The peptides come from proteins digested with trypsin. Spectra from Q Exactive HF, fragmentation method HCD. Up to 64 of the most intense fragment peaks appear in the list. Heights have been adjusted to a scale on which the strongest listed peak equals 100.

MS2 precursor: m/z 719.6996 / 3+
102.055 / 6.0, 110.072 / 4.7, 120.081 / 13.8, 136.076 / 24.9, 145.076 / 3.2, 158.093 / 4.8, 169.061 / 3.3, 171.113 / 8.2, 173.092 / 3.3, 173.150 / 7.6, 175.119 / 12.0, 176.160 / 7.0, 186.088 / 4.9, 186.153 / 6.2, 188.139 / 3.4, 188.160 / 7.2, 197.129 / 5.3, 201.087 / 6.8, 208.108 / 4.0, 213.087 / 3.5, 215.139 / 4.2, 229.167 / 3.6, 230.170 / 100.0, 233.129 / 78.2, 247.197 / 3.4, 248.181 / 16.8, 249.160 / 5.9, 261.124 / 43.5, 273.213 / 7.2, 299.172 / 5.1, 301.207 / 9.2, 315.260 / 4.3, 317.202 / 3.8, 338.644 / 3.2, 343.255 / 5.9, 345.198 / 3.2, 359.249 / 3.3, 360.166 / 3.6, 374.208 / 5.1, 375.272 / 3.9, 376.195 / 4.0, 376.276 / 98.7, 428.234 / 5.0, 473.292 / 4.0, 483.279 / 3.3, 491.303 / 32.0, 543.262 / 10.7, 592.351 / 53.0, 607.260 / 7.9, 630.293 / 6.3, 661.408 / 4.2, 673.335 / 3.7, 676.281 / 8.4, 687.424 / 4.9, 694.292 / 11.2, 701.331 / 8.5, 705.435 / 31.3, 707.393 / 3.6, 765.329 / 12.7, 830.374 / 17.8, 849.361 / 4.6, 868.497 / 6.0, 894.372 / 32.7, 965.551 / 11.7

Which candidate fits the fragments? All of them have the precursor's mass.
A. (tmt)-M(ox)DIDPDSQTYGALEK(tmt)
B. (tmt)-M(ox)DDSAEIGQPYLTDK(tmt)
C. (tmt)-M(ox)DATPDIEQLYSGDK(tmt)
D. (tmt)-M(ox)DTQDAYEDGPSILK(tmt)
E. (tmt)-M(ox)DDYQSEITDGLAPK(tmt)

(tmt)-M(ox)DDSAEIGQPYLTDK(tmt), candidate B. Matched ions (b and y): 1 for A, 11 for B, 2 for C, 1 for D and 2 for E.

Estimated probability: 99%
Labelled peaks: 102.055 = immonium E | 136.076 = immonium Y | 158.093 = int. GQ-CO | 171.113 = int. IG | 173.092 = int. AE-CO | 186.088 = int. GQ | 197.129 = int. LT-H2O | 201.087 = int. AE | 215.139 = int. LT | 230.170 = whole tag | 233.129 = int. PY-CO | 261.124 = int. PY | 299.172 = int. IGQ | 359.249 = y1-NH3 | 374.208 = int. PYL | 376.276 = y1 | 428.234 = b2-CH4SO | 473.292 = y2-H2O | 483.279 = y6++ | 491.303 = y2 | 543.262 = b3-CH4SO | 592.351 = y3 | 607.260 = b3 | 630.293 = b4-CH4SO | 676.281 = b4-H2O | 687.424 = y4-H2O | 694.292 = b4 | 701.331 = b5-CH4SO | 705.435 = y4 | 765.329 = b5 | 830.374 = b6-CH4SO | 868.497 = y5 | 894.372 = b6 | 965.551 = y6